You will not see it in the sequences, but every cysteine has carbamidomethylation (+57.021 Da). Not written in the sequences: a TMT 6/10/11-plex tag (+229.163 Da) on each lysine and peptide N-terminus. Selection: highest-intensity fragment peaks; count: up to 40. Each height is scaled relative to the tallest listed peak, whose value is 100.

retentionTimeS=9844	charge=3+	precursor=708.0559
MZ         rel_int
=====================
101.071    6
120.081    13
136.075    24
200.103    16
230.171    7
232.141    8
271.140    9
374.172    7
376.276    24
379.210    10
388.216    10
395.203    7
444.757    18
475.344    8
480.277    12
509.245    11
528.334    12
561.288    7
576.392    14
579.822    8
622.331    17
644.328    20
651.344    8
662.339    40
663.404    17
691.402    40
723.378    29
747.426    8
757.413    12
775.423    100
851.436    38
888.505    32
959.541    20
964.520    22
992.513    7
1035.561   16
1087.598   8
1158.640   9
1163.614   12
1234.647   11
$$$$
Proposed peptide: EMATLIAQALQTINYGR - 99%
PTMs: only the fixed ones
Molecular formula: C90[13C]4H157N24[15N]O28S
Intensity explained: 70%
Protein: Inositol-1-monophosphatase (IMPA2, A0ABI7WB41)
Residues: 290-306
Residues whose order the peaks leave open: E1-A3, G16-R17
Fragment assignments:
101.071 immonium Q
136.075 immonium Y
200.103 internal AQ
230.171 whole tag
232.141 y2
271.140 internal AQA
395.203 y3
509.245 y4
561.288 b3
622.331 y5
644.328 b4-H2O
662.339 b4
723.378 y6
747.426 a5
757.413 b5-H2O
775.423 b5
851.436 y7
888.505 b6
959.541 b7
964.520 y8
1035.561 y9
1087.598 b8
1158.640 b9
1163.614 y10
1234.647 y11

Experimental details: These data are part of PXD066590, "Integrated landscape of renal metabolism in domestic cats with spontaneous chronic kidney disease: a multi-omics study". The analysed material came from Felis catus. The sample: material: kidney medulla. The sample was digested using trypsin. Acquisition instrument: Orbitrap Fusion Lumos.